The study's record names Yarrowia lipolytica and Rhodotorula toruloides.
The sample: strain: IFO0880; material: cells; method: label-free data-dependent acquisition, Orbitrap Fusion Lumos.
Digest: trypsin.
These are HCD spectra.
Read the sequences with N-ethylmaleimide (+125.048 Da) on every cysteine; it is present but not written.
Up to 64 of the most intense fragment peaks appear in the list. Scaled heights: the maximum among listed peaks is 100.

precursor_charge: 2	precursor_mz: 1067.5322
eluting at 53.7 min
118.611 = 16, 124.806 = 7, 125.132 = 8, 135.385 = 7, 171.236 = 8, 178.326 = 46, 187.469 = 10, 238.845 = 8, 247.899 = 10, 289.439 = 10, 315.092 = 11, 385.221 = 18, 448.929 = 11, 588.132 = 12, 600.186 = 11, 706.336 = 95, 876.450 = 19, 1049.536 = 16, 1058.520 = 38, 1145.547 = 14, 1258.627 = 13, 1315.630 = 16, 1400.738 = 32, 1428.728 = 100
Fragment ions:
706.336  y8
876.450  y10
385.221  b3
1145.547  b11
1258.627  b12
1315.630  b13
1428.728  b14
1400.738  a14
1058.520  precursor-H2O 2+
Hits:
#1 RIDSGLGSETELGLPGSGSSSK (60%)